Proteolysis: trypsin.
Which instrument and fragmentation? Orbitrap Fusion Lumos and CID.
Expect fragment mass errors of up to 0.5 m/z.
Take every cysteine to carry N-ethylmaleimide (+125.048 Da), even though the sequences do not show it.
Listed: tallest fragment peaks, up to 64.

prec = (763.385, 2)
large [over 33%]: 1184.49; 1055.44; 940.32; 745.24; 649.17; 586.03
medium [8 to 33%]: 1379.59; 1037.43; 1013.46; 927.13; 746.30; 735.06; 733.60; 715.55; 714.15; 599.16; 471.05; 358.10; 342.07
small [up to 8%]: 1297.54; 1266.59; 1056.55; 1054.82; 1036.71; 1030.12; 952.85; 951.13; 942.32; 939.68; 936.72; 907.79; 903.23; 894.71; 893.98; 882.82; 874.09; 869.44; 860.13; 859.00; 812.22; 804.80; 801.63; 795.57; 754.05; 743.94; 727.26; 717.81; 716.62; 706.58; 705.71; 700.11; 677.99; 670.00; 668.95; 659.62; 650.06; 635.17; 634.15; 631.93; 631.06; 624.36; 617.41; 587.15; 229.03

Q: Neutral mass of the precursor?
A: 1524.755 Da, calculated as (m/z − 1.00728) × 2.

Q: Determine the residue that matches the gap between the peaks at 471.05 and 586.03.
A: Subtraction gives 114.98, which matches the residue mass of aspartate (D) (115.03).

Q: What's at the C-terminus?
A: Lysine, i.e. K.

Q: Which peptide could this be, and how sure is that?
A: DLLEDPEDPELLK
Probability: 99%

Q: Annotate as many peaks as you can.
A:
- 229.03: b2
- 342.07: b3
- 358.10: y6^2
- 471.05: b4
- 586.03: b5
- 587.15: b5 isotope
- 599.16: y5
- 649.17: y11^2
- 705.71: y12^2
- 714.15: y6
- 812.22: b7
- 927.13: b8
- 940.32: y8
- 1037.43: y9-H2O
- 1055.44: y9
- 1056.55: y9 isotope
- 1184.49: y10
- 1266.59: b11
- 1297.54: y11
- 1379.59: b12

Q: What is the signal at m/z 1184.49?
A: The ion at m/z 1184.49 is y10, corresponding to the last 10 residues (EDPEDPELLK), charge 1+.

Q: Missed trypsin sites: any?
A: The peptide contains none.